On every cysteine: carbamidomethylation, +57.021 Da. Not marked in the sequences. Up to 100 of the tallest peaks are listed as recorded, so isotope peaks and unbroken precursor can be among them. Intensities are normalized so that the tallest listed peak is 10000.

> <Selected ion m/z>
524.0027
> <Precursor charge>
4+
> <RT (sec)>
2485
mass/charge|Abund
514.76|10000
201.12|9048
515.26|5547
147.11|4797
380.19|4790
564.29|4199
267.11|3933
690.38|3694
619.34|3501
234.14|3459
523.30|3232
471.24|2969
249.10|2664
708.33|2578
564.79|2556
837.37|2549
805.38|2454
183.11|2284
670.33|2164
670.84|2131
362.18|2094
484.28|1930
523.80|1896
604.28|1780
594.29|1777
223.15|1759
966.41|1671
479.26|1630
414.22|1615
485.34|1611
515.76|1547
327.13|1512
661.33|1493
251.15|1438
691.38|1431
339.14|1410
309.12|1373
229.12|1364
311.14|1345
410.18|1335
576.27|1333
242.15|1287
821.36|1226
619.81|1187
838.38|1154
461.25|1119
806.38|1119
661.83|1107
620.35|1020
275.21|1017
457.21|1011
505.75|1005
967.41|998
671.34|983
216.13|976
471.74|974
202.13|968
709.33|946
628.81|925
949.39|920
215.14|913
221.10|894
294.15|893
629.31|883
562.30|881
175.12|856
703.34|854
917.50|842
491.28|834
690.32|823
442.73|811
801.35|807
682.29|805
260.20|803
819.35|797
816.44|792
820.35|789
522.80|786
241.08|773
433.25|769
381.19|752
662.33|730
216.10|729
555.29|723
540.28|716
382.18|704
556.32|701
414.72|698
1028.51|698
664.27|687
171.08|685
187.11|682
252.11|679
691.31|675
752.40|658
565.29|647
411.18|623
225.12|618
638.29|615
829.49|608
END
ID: EHLVDNEEVSGGHAGAGSLSK (99%)
Elemental formula: C86H137N27O34; Explained intensity: 69%; Cleavages seen: 16 of 20; Protein's organism: Sparus aurata
Peaks accounted for:
147.11: y1
183.11: SL-H2O internal
187.11: VS internal
201.12: SL internal
202.13: SL internal M+1
216.10: AGS internal
216.13: y2-H2O
223.15: HL-CO internal
229.12: EV internal
234.14: y2
249.10: b2-H2O
251.15: HL internal
252.11: GGH internal
267.11: b2
339.14: SGGH internal
362.18: b3-H2O
380.19: b3
381.19: b3 M+1
410.18: b7-H2O++
414.22: y9++
414.72: y9++ M+1
442.73: y10++
461.25: b4-H2O
471.24: y11++
471.74: y11++ M+1
479.26: b4
491.28: y5
505.75: y12-H2O++
514.76: y12++
515.26: y12++ M+1
515.76: y12++ M+2
555.29: y13-H2O++
564.29: y13++
564.79: y13++ M+1
565.29: y13++ M+2
576.27: b5-H2O
594.29: b5
619.34: y7
619.81: y14-H2O++
628.81: y14++
629.31: y14++ M+1
690.32: b6-H2O
690.38: y8
691.38: y8 M+1
708.33: b6
709.33: b6 M+1
819.35: b7-H2O
821.36: b17-H2O++
837.37: b7
838.38: b7 M+1
949.39: b8-NH3
966.41: b8
967.41: b8 M+1
1028.51: y12

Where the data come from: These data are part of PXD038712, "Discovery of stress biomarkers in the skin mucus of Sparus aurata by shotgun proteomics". The sample was obtained from Sparus aurata. Digestion of the proteins employed trypsin. Tandem mass spectra were obtained on Q Exactive.